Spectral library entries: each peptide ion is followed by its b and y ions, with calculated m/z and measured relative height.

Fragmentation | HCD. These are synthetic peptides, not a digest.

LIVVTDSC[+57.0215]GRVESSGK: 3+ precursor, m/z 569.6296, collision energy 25
227.18, 23.0 b_2
326.24, 7.0 b_3
425.31, 1.0 b_4
533.75, 3.0 y_10^2+
591.26, 4.0 y_11^2+
641.79, 27.0 y_12^2+
691.32, 34.0 y_13^2+
740.86, 100.0 y_14^2+
797.40, 4.0 y_15^2+

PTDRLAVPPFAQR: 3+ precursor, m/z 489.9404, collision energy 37
175.12, 13.0 y_1
235.62, 4.0 b_4^2+
292.16, 6.0 b_5^2+
303.18, 2.0 y_2
309.67, 26.0 y_5^2+
327.68, 18.0 b_6^2+
358.20, 27.0 y_6^2+
374.21, 14.0 y_3
377.22, 2.0 b_7^2+
425.74, 2.0 b_8^2+
470.24, 9.0 b_4
521.28, 29.0 y_4
577.84, 3.0 y_10^2+
583.32, 8.0 b_5
618.34, 100.0 y_5
635.36, 2.0 y_11^2+
654.36, 57.0 b_6
685.88, 8.0 y_12^2+
715.39, 37.0 y_6
753.43, 46.0 b_7

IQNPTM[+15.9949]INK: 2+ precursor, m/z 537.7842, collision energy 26
147.11, 4.0 y_1
242.15, 61.0 b_2
261.16, 4.0 y_2
356.19, 18.0 b_3
360.19, 5.0 y_6^2+
374.24, 3.0 y_3
417.21, 4.0 y_7^2+
481.24, 14.0 y_8^2+
521.28, 3.0 y_4
622.32, 3.0 y_5
719.38, 55.0 y_6
814.41, 1.0 b_7
833.42, 100.0 y_7
961.48, 4.0 y_8

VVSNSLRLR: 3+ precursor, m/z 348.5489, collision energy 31
175.12, 14.0 y_1
199.14, 3.0 b_2
279.20, 2.0 y_4^2+
288.20, 4.0 y_2
322.71, 2.0 y_5^2+
379.74, 5.0 y_6^2+
423.25, 100.0 y_7^2+
472.79, 57.0 y_8^2+
644.42, 2.0 y_5

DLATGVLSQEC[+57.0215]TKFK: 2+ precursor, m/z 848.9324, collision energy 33
147.11, 12.0 y_1
229.12, 82.0 b_2
294.18, 24.0 y_2
300.16, 46.0 b_3
401.20, 17.0 b_4
422.28, 11.0 y_3
458.22, 23.0 b_5
514.25, 5.0 y_8^2+
523.32, 11.0 y_4
557.29, 28.0 b_6
570.79, 13.0 y_9^2+
620.32, 6.0 y_10^2+
648.83, 20.0 y_11^2+
670.38, 9.0 b_7
683.35, 20.0 y_5
699.36, 41.0 y_12^2+
734.88, 34.0 y_13^2+
791.42, 9.0 y_14^2+
812.40, 19.0 y_6
940.46, 20.0 y_7
1014.51, 2.0 b_10
1027.49, 100.0 y_8
1140.57, 92.0 y_9
1239.64, 21.0 y_10
1296.66, 58.0 y_11
1397.71, 35.0 y_12
1468.75, 13.0 y_13
1550.75, 4.0 b_14

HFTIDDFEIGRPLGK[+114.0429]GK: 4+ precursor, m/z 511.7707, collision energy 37
147.11, 77.0 y_1
204.13, 35.0 y_2
285.13, 70.0 b_2
386.18, 32.0 b_3
435.27, 21.0 y_7^2+
463.78, 62.0 y_8^2+
499.27, 15.0 b_4
503.29, 28.0 y_4
520.32, 100.0 y_9^2+
584.84, 68.0 y_10^2+
614.29, 26.0 b_5
658.38, 10.0 y_11^2+
713.43, 23.0 y_6
729.32, 78.0 b_6
876.39, 11.0 b_7
926.55, 17.0 y_8

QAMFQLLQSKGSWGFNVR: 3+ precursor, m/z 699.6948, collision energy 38
175.12, 62.0 y_1
200.10, 29.0 b_2
331.14, 10.0 b_3
525.78, 14.0 y_9^2+
592.32, 31.0 y_5
633.32, 15.0 y_11^2+
689.86, 15.0 y_12^2+
778.40, 22.0 y_6
865.43, 26.0 y_7
922.45, 100.0 y_8
1050.55, 19.0 y_9
1137.58, 57.0 y_10
1265.64, 24.0 y_11
1378.72, 14.0 y_12

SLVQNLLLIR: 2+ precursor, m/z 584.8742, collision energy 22
175.12, 36.0 y_1
201.12, 71.0 b_2
288.20, 26.0 y_2
300.19, 39.0 b_3
401.29, 41.0 y_3
428.25, 12.0 b_4
435.28, 19.0 y_7^2+
484.82, 100.0 y_8^2+
514.37, 40.0 y_4
541.36, 5.0 y_9^2+
542.29, 6.0 b_5
627.46, 17.0 y_5
655.38, 12.0 b_6
741.50, 52.0 y_6
768.46, 10.0 b_7
869.56, 77.0 y_7
881.55, 8.0 b_8
968.63, 40.0 y_8
994.63, 9.0 b_9

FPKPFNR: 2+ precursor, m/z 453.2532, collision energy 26
175.12, 7.0 y_1
245.13, 14.0 b_2
267.15, 2.0 y_4^2+
331.19, 41.0 y_5^2+
373.22, 12.0 b_3
379.72, 57.0 y_6^2+
436.23, 3.0 y_3
533.28, 100.0 y_4
661.38, 32.0 y_5
731.39, 2.0 b_6
758.43, 10.0 y_6

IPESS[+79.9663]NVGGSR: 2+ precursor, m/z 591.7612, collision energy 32
175.12, 9.0 y_1
211.14, 7.0 b_2
319.17, 2.0 y_3
340.19, 3.0 b_3
376.19, 17.0 y_4
475.26, 8.0 y_5
535.22, 100.0 y_10^2+
589.31, 8.0 y_6
843.34, 10.0 y_8
972.38, 6.0 y_9
1069.43, 9.0 y_10